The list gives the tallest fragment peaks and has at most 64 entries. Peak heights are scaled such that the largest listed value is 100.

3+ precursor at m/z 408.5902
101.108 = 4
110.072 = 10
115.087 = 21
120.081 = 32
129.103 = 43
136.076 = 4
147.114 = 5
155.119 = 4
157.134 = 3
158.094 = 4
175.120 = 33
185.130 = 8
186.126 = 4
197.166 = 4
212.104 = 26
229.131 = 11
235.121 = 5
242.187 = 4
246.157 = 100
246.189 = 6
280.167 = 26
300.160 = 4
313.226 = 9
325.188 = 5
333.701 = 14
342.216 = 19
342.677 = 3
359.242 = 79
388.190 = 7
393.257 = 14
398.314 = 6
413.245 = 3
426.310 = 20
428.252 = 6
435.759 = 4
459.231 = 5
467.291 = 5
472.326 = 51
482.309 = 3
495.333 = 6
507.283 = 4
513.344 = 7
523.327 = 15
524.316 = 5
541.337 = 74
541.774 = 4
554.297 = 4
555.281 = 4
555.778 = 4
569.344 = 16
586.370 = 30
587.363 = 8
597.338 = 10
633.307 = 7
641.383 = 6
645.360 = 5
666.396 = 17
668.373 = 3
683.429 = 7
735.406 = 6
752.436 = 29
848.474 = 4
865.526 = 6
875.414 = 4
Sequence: KLALDPNLIAR [99%]
Formula: C55H98N16O15; Theoretical neutral mass: 1222.7398 Da; Error: +7.4 ppm; Backbone bonds with an ion: 9 of 10; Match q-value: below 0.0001; Protein: D-lysine 5,6-aminomutase alpha subunit (DEACI_2074, A0A8S0W384); Order not fixed by the main ion series: K1-L2
Peaks accounted for:
ion	m/z
y1	175.120
y2	246.157
y3	359.242
y4	472.326
y5	586.370
y6	683.429
y6^2+	342.216
b2	242.187
b3	313.226
b4	426.310
b5	541.337
b7	752.436
b8	865.526
y1-NH3	158.094
y2-NH3	229.131
y5-NH3	569.344
y6-NH3	666.396
y6-NH3^2+	333.701
b5-H2O	523.327
b5-NH3	524.316
b7-NH3	735.406
a1	101.108
a4	398.314
a5	513.344
LA-CO internal	157.134
LA internal	185.130
PN internal	212.104
ALD internal	300.160
PNL internal	325.188
LALD internal	413.245

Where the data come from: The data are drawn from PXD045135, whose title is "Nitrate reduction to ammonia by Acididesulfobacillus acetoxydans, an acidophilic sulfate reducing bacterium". The sample material stems from Acididesulfobacillus acetoxydans. Sample details: strain: DSM 29876; material: cells; medium: anoxic basal medium with glycerol and yeast extract; time: mid-exponential phase; treatment: sulfate as electron acceptor (20 mM sulfate). Digestion protease: trypsin. Spectra from Orbitrap Exploris 480, fragmentation method HCD.